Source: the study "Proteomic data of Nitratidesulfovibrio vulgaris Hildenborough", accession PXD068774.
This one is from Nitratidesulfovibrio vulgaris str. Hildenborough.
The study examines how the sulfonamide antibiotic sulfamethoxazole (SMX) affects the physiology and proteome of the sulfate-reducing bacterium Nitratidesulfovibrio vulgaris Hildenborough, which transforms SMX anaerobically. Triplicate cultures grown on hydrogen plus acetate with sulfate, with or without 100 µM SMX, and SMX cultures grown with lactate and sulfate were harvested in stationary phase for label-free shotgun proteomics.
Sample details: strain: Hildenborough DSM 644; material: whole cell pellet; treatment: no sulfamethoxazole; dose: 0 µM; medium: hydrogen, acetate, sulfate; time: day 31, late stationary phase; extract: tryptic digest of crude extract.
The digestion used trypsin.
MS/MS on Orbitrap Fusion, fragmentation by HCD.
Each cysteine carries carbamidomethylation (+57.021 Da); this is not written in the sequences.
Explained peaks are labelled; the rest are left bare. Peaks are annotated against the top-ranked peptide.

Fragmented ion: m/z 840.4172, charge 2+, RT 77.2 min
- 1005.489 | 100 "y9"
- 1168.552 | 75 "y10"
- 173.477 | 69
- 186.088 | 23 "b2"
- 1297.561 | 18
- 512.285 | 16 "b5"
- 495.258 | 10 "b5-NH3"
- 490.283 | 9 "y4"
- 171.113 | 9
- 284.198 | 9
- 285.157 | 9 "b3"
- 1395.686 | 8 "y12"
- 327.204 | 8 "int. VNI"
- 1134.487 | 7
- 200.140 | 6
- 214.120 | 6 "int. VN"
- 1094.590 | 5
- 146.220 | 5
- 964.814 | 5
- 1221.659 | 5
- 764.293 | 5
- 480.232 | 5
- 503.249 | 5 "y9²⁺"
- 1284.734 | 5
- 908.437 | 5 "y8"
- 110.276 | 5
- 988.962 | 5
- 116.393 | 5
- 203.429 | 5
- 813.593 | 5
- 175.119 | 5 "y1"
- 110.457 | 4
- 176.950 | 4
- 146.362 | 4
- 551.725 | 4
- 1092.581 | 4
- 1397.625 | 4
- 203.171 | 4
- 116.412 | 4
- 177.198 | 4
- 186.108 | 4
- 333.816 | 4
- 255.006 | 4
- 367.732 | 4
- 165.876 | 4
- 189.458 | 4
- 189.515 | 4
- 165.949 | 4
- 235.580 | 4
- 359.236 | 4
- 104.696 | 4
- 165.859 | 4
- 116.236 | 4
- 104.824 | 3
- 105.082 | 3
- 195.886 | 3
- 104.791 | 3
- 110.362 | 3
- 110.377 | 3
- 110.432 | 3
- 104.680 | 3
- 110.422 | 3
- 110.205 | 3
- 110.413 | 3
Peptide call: GQVNIYPMTADMALR (confidence 99%)
PTMs: none
Chemical formula: C72H118N20O22S2
Precursor mass error: +1.6 ppm
Bonds covered: 7 of 14
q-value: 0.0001
From protein: Phosphoglucosamine mutase (glmM, Q72CK1)
Organism: Nitratidesulfovibrio vulgaris
Precursor neutral mass: 1678.820 Da
Stretches of unproven order: G1-Q2, N4-I5, M8-D11, M12-L14